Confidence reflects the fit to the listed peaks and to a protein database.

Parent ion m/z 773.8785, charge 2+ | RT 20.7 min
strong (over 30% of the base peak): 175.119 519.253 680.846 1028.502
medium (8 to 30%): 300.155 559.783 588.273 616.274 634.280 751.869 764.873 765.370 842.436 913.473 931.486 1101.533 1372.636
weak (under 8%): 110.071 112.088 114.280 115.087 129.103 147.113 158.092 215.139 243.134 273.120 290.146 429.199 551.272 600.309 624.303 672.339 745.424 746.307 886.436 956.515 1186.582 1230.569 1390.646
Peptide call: ADLESQLRDTQDR (confident, 99%)
Chemical formula: C61H103N21O26
Matched intensity: 84%
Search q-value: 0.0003
Protein: Myosin heavy chain isoform L (Mhc, A0A1B1NJ80)
Residues: 920-932
Measured neutral mass: 1545.742 Da
Peak assignments: y1 (175.119); y2 (290.146); y4 (519.253); y5 (634.280); y9^2 (559.783); y10^2 (624.303); y11^2 (680.846); b3 (300.155); b4 (429.199); b8 (913.473); b9 (1028.502); b12 (1372.636); y1-NH3 (158.092); y2-NH3 (273.120); y5-H2O (616.274); y7-NH3 (886.436); y9-NH3 (1101.533); y9-NH3^2 (551.272); y10-NH3 (1230.569); y11-NH3^2 (672.339); parent-H2O^2 (764.873); parent-NH3^2 (765.370); internal LE-CO (215.139); internal LE (243.134); R-NH3 immonium (112.088)

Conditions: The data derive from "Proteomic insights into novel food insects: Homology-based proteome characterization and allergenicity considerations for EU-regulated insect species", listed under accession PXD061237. Six edible insect species were profiled by nanoflow LC-MS/MS to build homology-based protein databases and detect allergens. The design compares species rather than treatments. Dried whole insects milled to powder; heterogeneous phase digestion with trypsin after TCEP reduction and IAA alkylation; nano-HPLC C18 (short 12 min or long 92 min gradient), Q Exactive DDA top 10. Experimental condition: material: dried whole insect powder. Digestion protease: trypsin. Measurements were performed with Q Exactive HF as the instrument.